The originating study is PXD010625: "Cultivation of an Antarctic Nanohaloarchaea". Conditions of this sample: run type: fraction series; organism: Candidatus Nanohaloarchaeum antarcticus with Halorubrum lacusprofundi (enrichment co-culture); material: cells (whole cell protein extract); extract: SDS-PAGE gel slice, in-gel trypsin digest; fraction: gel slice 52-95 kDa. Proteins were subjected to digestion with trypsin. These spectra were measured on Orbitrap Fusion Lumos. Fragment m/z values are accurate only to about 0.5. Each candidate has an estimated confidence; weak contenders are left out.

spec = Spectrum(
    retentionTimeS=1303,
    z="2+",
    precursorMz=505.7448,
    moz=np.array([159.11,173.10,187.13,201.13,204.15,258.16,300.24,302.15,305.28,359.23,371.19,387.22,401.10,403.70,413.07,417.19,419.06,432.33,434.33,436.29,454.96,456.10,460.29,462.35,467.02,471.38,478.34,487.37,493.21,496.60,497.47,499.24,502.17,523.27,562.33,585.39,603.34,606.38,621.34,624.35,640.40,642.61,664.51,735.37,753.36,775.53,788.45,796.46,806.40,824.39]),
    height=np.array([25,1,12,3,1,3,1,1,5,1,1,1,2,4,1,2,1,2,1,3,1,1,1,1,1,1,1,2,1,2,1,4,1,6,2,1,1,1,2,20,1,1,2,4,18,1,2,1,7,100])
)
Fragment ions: 305.28 y3, 436.29 y4, 523.27 y5, 624.35 y6, 753.36 y7, 824.39 y8, 187.13 b2, 258.16 b3, 735.37 y7-H2O, 806.40 y8-H2O, 403.70 y8-H2O 2+, 159.11 a2
ID: SVAETSMTGK
ID confidence: almost certain, 99%
Other possibilities: none in contention
Share of listed intensity explained: 79%
Cleavages seen: 6 of 9
Measured neutral mass: 1009.475 Da
Order not fixed by the main ion series: S1-V2, T8-K10